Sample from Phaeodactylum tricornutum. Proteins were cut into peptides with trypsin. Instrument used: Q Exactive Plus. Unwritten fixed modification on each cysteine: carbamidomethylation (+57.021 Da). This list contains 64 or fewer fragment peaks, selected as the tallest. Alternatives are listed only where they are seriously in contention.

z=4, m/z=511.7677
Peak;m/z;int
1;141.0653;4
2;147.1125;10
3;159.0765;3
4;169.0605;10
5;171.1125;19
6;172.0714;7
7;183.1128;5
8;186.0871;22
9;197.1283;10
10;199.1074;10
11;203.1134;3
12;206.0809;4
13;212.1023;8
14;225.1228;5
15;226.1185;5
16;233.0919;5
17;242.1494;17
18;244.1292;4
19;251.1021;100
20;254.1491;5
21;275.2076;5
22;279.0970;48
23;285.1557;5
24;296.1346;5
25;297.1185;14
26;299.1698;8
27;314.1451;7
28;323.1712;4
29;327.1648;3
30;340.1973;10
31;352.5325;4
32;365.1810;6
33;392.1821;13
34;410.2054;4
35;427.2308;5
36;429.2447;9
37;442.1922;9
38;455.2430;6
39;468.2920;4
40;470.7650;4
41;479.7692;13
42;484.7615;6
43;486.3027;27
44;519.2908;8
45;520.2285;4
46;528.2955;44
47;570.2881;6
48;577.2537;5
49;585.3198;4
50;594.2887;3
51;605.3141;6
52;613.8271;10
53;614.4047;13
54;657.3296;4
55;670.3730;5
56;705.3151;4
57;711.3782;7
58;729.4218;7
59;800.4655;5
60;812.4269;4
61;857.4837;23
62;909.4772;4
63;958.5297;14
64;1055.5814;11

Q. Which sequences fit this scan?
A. DYLQGQIGNPTGADKPNKK [99%]

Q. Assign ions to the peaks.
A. 141.0653: int(TG-18) | 147.1125: y1 | 159.0765: int(TG) | 171.1125: int(IG) | 172.0714: int(GN) | 186.0871: int(QG) | 199.1074: int(PT) | 212.1023: int(NP) | 242.1494: int(LQ) | 244.1292: int(DK) | 251.1021: a2 | 275.2076: y2 | 279.0970: b2 | 285.1557: int(IGN) | 299.1698: int(LQG) | 314.1451: int(QGQ) | 327.1648: int(PTGA) | 340.1973: int(KPN) | 352.5325: y10^3 | 392.1821: b3 | 427.2308: int(LQGQ) | 429.2447: y8^2 | 442.1922: int(PTGAD) | 468.2920: y4-18 | 470.7650: y9-18^2 | 479.7692: y9^2 | 486.3027: y4 | 519.2908: y10-18^2 | 528.2955: y10^2 | 570.2881: int(PTGADK) | 585.3198: y11^2 | 605.3141: y12-17^2 | 613.8271: y12^2 | 670.3730: y13^2 | 705.3151: b6 | 729.4218: y6 | 800.4655: y7 | 857.4837: y8 | 958.5297: y9 | 1055.5814: y10

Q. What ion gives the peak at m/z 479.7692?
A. m/z 479.7692, ion y9^2, the last 9 residues (TGADKPNKK), charge 2+.

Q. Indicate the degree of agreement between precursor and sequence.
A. The deviation from the calculated m/z of 511.7669 is +1.6 ppm.